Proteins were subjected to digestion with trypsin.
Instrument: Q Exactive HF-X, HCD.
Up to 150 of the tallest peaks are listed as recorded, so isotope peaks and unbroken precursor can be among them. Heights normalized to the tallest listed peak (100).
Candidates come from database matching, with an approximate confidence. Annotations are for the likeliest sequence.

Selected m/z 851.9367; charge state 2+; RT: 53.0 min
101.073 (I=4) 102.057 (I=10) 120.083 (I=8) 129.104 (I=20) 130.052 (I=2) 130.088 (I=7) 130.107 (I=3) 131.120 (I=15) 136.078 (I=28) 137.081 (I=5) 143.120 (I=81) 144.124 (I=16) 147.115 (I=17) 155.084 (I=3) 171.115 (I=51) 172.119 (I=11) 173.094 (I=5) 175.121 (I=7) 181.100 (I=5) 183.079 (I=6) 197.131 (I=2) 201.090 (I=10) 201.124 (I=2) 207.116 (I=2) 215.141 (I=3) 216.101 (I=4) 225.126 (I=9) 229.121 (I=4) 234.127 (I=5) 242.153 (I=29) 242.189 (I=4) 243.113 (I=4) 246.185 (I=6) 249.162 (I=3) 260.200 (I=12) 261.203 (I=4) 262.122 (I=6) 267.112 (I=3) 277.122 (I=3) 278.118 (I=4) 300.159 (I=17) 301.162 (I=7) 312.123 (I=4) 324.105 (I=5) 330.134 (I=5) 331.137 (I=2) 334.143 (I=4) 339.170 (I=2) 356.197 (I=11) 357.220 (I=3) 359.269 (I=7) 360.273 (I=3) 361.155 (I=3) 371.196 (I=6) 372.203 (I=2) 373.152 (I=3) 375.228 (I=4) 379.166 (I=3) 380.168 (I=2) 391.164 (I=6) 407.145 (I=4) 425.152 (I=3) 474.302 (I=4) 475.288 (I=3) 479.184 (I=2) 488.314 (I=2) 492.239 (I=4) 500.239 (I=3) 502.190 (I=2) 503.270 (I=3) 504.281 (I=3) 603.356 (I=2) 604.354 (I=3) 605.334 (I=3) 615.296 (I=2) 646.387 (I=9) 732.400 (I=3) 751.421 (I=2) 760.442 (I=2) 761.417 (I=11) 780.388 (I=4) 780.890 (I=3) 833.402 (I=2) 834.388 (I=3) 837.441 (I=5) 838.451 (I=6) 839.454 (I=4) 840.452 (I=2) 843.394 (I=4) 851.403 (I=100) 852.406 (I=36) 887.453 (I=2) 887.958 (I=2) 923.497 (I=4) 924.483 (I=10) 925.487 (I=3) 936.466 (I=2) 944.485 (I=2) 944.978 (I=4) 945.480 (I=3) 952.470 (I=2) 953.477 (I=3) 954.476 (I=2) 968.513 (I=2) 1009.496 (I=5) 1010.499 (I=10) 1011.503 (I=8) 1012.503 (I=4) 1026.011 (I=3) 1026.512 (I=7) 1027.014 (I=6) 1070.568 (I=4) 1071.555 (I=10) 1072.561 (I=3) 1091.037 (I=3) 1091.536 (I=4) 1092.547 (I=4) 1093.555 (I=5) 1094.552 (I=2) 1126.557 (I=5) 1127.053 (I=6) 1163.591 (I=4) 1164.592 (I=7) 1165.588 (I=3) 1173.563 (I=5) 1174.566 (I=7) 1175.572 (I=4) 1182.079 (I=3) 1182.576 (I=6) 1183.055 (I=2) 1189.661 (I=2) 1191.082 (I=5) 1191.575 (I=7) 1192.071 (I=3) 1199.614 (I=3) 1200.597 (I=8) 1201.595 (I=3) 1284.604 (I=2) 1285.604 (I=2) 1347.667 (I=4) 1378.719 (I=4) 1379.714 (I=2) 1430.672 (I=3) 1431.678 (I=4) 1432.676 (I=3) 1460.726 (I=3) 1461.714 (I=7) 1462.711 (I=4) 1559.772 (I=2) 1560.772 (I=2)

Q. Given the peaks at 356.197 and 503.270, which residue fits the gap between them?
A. A difference of 147.073 is observed; it matches phenylalanine (F), residue mass 147.068.

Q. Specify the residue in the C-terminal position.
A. Lysine, K.

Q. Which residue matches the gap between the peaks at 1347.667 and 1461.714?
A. The difference is 114.047, which corresponds to asparagine (N), residue mass 114.043.

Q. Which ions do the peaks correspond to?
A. 242.15 -> b2 | 136.08 -> imm Y | 129.10 -> y1-H2O | 147.12 -> y1 | 761.42 -> y7 | 356.20 -> b3 | 102.06 -> imm E | 924.48 -> y8 | 1071.56 -> y9 | 225.13 -> b2-NH3 | 646.39 -> y6 | 1200.60 -> y10 | 120.08 -> imm F | 130.09 -> y1-NH3 | 1461.71 -> y12 | 1182.58 -> y10-H2O | 391.16 -> int(NFE) | 246.19 -> y2 | 137.08 -> imm Y iso1 | 375.23 -> y3 | 1347.67 -> y11 | 1462.71 -> y12 iso1 | 101.07 -> imm Q | 357.22 -> y3-H2O | 130.11 -> y1-H2O iso1 | 1072.56 -> y9 iso1 | 925.49 -> y8 iso1 | 503.27 -> b4 | 1201.60 -> y10 iso1 | 488.31 -> y4 | 339.17 -> b3-NH3

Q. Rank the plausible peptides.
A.
1) LQNFEFYN[Deamidated]GTIEVK - 0.99

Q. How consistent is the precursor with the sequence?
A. m/z (calc) = 851.9198; error = +19.9 ppm.

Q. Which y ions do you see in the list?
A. y1, y2, y3, y4, y6, y7, y8, y9, y10, y11 and y12.

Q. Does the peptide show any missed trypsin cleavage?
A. The peptide contains none.

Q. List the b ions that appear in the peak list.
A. b2, b3 and b4.